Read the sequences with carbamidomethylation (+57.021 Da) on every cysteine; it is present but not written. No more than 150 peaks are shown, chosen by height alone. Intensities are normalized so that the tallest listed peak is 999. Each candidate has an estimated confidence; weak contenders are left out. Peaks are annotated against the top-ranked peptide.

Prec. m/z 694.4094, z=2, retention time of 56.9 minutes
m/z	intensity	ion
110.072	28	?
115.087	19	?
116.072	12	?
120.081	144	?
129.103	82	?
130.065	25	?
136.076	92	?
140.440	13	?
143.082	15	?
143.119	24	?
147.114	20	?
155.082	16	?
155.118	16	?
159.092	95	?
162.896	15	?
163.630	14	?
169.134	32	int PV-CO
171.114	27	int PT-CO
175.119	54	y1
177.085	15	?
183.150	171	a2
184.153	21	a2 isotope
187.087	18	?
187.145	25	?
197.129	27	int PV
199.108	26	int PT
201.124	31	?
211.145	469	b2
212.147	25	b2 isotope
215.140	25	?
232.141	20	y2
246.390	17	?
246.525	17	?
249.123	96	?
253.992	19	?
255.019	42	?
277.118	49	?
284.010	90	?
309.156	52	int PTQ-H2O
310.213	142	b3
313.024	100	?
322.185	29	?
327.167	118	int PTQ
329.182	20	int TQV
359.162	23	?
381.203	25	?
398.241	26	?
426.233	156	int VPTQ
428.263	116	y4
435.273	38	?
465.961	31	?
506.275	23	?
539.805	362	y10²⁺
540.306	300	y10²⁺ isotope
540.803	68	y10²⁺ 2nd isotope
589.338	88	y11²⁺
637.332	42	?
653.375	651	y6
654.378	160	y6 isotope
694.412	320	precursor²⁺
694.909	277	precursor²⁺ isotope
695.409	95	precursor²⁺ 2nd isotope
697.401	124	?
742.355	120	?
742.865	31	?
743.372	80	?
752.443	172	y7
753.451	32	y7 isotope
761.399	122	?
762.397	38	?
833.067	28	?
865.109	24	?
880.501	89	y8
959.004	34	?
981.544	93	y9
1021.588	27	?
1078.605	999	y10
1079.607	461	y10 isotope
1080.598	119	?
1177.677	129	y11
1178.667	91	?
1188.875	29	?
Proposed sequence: LPVPTQVPQPVGR - 0.99
PTMs: none; Elemental formula: C63H106N18O17; Theoretical neutral mass: 1386.7983 Da; Precursor mass error: +4.3 ppm; Bonds covered: 9 of 12; Source protein: Coiled-coil domain-containing protein 22 (CCDC22, O60826); Position in protein: 190-202

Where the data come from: Organism: Homo sapiens. The peptide ions were fragmented by HCD.